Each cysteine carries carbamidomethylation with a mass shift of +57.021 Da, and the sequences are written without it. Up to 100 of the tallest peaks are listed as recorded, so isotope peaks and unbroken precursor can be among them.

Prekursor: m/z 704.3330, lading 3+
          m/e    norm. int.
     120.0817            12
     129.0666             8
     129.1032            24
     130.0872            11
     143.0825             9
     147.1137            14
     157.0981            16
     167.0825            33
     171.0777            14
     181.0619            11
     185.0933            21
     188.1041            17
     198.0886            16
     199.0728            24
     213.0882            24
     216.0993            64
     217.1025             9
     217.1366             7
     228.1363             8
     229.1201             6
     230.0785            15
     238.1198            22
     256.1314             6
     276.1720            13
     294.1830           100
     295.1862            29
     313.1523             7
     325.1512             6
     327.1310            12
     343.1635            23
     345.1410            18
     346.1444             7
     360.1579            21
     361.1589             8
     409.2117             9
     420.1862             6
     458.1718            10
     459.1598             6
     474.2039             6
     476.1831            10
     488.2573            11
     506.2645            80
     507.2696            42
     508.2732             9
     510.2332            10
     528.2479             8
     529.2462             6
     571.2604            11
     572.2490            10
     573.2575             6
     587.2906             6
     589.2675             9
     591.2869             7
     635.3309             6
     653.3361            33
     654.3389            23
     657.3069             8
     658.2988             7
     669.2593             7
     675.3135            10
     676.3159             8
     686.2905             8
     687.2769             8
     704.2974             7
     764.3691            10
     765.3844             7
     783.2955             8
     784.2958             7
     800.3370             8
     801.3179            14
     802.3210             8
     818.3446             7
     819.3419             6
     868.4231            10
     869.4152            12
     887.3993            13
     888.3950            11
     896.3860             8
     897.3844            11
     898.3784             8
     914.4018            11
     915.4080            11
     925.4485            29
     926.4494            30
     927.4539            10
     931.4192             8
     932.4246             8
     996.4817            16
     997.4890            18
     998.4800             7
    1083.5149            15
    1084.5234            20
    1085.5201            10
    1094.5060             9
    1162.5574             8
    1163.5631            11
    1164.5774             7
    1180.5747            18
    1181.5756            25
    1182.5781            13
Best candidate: NTEMLDNLPSAGSQFPDFK (prob. 0.99)
Error: +4.5 ppm
Share of listed intensity explained: 84%
Backbone bonds with an ion: 15 of 18
Protein: Zinc finger imprinted 2 (ZIM2, Q9NZV7)
Protein's organism: Homo sapiens
Order not shown by the fragments: N1-T2, D6-N7, S13-Q14
Peak identities:
mz,ion
120.0817,Imm-F
129.0666,AG internal
129.1032,y1-H2O
130.0872,y1-NH3
147.1137,y1
157.0981,PS-CO internal
167.0825,PS-H2O internal
185.0933,PS internal
188.1041,a2
198.0886,b2-H2O
199.0728,b2-NH3
213.0882,PD internal
216.0993,b2
217.1025,b2 13C
228.1363,NL internal
229.1201,LD internal
230.0785,DN internal
238.1198,PSA-H2O internal
256.1314,PSA internal
276.1720,y2-H2O
294.1830,y2
295.1862,y2 13C
313.1523,PSAG internal
327.1310,b3-H2O
343.1635,LDN internal
345.1410,b3
346.1444,b3 13C
360.1579,MLD internal
361.1589,MLD internal 13C
409.2117,y3
458.1718,b4-H2O
459.1598,b4-NH3
474.2039,MLDN internal
476.1831,b4
488.2573,y4-H2O
506.2645,y4
507.2696,y4 13C
508.2732,y4 13C2
528.2479,PSAGSQ internal
529.2462,PSAGSQ internal 13C
571.2604,b5-H2O
572.2490,b5-NH3
573.2575,b5-NH3 13C
589.2675,b5
635.3309,y5-H2O
653.3361,y5
654.3389,y5 13C
686.2905,b6-H2O
687.2769,b6-NH3
764.3691,y6-NH3
800.3370,b7-H2O
801.3179,b7-NH3
802.3210,b7-NH3 13C
818.3446,b7
819.3419,b7 13C
868.4231,y7
914.4018,b8-NH3
915.4080,b8-NH3 13C
925.4485,y8
926.4494,y8 13C
927.4539,y8 13C2
931.4192,b8
932.4246,b8 13C
996.4817,y9
997.4890,y9 13C
1083.5149,y10
1084.5234,y10 13C
1085.5201,y10 13C2
1162.5574,y11-H2O
1180.5747,y11
1181.5756,y11 13C
1182.5781,y11 13C2

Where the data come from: Species of origin: Homo sapiens. Digestion protease: trypsin. The technique used to fragment the peptides was HCD.